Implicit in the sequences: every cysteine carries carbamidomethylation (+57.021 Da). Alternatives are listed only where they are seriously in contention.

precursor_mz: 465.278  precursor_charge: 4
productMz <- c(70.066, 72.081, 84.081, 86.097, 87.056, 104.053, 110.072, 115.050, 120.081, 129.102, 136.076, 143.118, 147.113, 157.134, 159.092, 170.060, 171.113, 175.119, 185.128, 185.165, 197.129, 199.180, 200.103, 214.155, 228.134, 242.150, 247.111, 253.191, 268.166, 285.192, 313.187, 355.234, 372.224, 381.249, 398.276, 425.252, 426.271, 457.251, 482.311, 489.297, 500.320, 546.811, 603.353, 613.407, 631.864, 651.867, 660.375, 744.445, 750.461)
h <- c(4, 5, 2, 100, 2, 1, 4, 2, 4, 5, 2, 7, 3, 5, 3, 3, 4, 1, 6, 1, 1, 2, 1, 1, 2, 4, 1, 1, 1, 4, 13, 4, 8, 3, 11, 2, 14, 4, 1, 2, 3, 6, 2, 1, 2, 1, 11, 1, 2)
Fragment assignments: {"y1 +K": 147.113, "y4 +PGA": 372.224, "y5 +K": 500.320, "y6 +I": 613.407, "y7 +H": 750.461, "y9++ +NI": 489.297, "y10++ +D": 546.811, "y11++ +L": 603.353, "y12++ +G": 631.864, "y13++ +G": 660.375, "b2 +LA": 185.128, "b4 +AG": 313.187, "b5 +I": 426.271, "y1-H2O": 129.102, "y5-NH3++": 242.150, "y13-NH3++": 651.867, "a2": 157.134, "a4": 285.192, "a5": 398.276, "int GG": 115.050, "int GI-CO": 143.118, "int GI": 171.113, "int AAG": 200.103, "int NI": 228.134, "int AGIL": 355.234, "immonium P": 70.066, "immonium K-NH3": 84.081, "immonium L/I": 86.097, "immonium N": 87.056, "immonium H": 110.072}
Proposed peptide: LAAGILGGLDNIHIKPGAK
Confidence: 0.99
Modifications: none | Molecular formula: C84H144N24O23 | Calculated mass: 1857.0836 Da | Explained intensity: 86% | Measured neutral mass: 1857.083 Da | Residues the ladder does not order: L1-A2, A3-G4, N11-I12, P16-A18

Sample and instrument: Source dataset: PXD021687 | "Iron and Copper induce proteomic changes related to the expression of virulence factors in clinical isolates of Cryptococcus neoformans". Sample: Cryptococcus neoformans VNI. Sample details: strain: clinical isolate 2807 (VNI); material: cytoplasmic protein extract of yeast cells; medium: minimal medium. The digest was prepared with trypsin. For these measurements the instrument was Q Exactive HF.